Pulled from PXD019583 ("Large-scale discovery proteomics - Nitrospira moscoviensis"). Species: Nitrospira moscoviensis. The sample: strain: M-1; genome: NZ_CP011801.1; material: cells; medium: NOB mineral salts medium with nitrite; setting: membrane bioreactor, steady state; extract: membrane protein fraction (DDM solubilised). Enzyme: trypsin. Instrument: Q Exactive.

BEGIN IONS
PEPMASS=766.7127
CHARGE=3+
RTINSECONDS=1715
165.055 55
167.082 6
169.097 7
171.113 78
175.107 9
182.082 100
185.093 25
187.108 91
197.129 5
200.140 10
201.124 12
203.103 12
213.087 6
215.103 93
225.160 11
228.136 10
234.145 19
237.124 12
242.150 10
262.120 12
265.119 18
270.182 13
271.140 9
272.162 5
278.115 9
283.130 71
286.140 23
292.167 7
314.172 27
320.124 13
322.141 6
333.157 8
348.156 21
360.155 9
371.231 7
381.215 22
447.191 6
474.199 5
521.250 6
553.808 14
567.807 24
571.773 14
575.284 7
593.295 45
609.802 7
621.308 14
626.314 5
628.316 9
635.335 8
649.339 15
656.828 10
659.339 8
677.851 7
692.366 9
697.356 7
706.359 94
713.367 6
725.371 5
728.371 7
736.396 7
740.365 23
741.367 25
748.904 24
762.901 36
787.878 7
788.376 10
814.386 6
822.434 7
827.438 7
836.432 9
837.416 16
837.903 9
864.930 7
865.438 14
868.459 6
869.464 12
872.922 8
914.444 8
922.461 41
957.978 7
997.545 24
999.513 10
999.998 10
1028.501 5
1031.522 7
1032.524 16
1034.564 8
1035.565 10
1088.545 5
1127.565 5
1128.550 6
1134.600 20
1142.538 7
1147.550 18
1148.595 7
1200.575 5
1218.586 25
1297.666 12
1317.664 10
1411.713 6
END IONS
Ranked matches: {"VAVTGGIRQDHYNIFGDATTY": "99%"}
Mods: none; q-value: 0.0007; Taxon: Nitrospira moscoviensis; Neutral mass: 2297.116 Da; Peptide ends: one end was not made by the enzyme; Stretches of unproven order: V1-A2, G5-D10, G16-D17
Peak annotations: 171.113: b2, 182.082: y1, 228.136: int GGI, 265.119: y2-H2O, 270.182: b3, 272.162: int AVT, 283.130: y2, 320.124: int FGD, 371.231: b4, 567.807: b11²⁺, 649.339: b12²⁺, 697.356: b13-H2O²⁺, 706.359: b13²⁺, 762.901: b14²⁺, 827.438: b15-H2O²⁺, 836.432: b15²⁺, 922.461: b17²⁺, 957.978: b18²⁺, 997.545: b10, 999.998: b19-NH3²⁺, 1134.600: b11, 1297.666: b12, 1411.713: b13